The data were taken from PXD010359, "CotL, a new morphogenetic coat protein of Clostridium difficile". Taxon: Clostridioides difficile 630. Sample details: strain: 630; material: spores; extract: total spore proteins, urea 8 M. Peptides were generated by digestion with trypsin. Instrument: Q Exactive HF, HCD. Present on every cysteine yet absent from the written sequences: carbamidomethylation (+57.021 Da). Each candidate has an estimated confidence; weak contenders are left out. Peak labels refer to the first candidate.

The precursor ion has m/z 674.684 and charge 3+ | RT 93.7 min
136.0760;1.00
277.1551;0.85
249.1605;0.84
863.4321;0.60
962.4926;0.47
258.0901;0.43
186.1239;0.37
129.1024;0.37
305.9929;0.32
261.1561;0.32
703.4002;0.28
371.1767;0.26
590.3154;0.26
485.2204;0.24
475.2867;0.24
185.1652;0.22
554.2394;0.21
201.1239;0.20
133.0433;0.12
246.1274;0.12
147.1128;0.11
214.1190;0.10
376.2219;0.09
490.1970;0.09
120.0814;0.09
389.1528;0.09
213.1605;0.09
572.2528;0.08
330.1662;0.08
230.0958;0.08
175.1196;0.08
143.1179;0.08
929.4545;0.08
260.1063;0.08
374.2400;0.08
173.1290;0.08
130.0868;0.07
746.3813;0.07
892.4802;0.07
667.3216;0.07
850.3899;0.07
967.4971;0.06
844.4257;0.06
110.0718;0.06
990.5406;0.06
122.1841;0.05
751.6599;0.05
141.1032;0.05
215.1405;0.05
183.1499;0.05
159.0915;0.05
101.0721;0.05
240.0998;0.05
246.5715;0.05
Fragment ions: [(147.1128, "y1"), (261.1561, "y2"), (374.2400, "y3"), (475.2867, "y4"), (590.3154, "y5"), (703.4002, "y6"), (863.4321, "y7"), (962.4926, "y8"), (277.1551, "b2"), (376.2219, "b3"), (746.3813, "b6"), (129.1024, "y1-H2O"), (130.0868, "y1-NH3"), (929.4545, "b8-H2O"), (249.1605, "a2"), (173.1290, "SI-CO internal"), (185.1652, "IV-CO internal"), (201.1239, "SI internal"), (213.1605, "IV internal"), (215.1405, "TI internal"), (230.0958, "PC-CO internal"), (258.0901, "PC internal"), (260.1063, "VC internal"), (330.1662, "IDT internal"), (371.1767, "PCI internal"), (485.2204, "PCIN internal"), (490.1970, "CIDT internal"), (572.2528, "PCINS internal"), (133.0433, "Imm-C(cam)"), (136.0760, "Imm-Y")]
Peptide: LYVPCINSIVCIDTINK, probability 0.99
Calculated mass: 2021.0326 Da
Species: Clostridioides difficile
Neutral mass: 2021.030 Da